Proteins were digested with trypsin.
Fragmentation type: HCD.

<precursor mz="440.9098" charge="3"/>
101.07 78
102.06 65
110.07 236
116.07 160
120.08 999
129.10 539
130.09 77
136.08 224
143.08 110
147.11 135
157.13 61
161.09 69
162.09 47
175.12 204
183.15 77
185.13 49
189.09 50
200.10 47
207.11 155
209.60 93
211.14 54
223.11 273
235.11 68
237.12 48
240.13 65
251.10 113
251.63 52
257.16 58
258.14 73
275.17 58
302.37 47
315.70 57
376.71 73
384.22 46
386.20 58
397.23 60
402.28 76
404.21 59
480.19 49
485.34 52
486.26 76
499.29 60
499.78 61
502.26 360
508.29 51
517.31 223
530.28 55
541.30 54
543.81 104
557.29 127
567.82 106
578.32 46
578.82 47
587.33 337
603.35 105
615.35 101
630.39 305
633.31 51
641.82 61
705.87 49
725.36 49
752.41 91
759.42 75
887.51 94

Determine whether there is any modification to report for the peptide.
No modifications to list.

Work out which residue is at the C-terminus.
Lysine [K].

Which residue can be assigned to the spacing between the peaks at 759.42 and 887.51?
Measured gap 128.09 versus residue mass 128.09: a match to lysine (K).

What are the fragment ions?
y1 = 147.11, y2 = 275.17, y3 = 404.21, y4 = 517.31, y5++ = 315.70, y6 = 759.42, y7 = 887.51, y8++ = 508.29, y9++ = 543.81, y10++ = 587.33, b2 = 235.11, y1-H2O = 129.10, y1-NH3 = 130.09, y2-H2O = 257.16, y2-NH3 = 258.14, y3-H2O = 386.20, y4-H2O = 499.29, y8-NH3++ = 499.78, y10-H2O++ = 578.32, y10-NH3++ = 578.82, a2 = 207.11, internal AQ = 200.10, Q immonium = 101.07, E immonium = 102.06, F immonium = 120.08

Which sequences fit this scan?
FSAQKELLEQK
Estimated confidence: 99%
Competing matches: -

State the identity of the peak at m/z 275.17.
Ion: y2. m/z: 275.17. Corresponds to the last 2 residues (QK), charge 1+.

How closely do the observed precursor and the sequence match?
Theoretical m/z = 440.9101, thus error = -0.7 ppm.

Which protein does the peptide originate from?
Tyrosine-protein kinase Fer (FER, P16591), residues 377 to 387.